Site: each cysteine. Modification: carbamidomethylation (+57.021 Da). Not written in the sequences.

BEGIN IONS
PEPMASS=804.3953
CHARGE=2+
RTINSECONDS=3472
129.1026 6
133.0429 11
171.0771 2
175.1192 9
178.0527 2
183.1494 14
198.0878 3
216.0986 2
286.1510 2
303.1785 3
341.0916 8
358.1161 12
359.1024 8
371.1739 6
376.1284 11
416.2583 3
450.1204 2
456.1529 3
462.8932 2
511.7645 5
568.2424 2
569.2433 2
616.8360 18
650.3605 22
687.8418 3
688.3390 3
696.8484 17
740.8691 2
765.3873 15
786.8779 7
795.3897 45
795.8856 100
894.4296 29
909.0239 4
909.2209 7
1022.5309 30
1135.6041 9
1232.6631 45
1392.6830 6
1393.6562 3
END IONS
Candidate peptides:
- QSCPIKEDSFLQR (confidence 99%)
Mods: only the fixed ones
Mass error: -0.8 ppm
Matched intensity: 87%
Backbone bonds with an ion: 10 of 12
Order taken from the database: Q1-S2, S9-F10
Identified fragments: 133.0429 = Imm-C(cam); 175.1192 = y1; 198.0878 = b2-18; 216.0986 = b2; 286.1510 = y2-17; 303.1785 = y2; 358.1161 = b3-18; 359.1024 = b3-17; 371.1739 = internal CPI; 376.1284 = b3; 416.2583 = y3; 456.1529 = b4-17; 511.7645 = y8^2; 569.2433 = b5-17; 616.8360 = y10^2; 650.3605 = y5; 687.8418 = y11-18^2; 688.3390 = y11-17^2; 696.8484 = y11^2; 765.3873 = y6; 795.3897 = precursor-18^2; 795.8856 = precursor-17^2; 894.4296 = y7; 1022.5309 = y8; 1135.6041 = y9; 1232.6631 = y10; 1392.6830 = y11

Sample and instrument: The sample is from Homo sapiens. Experimental condition: material: cells; genotype: EGFR S1039A; treatment: EGF; extract: EGFR immunoprecipitate; method: AP-MS, Q Exactive. Fragmentation by HCD.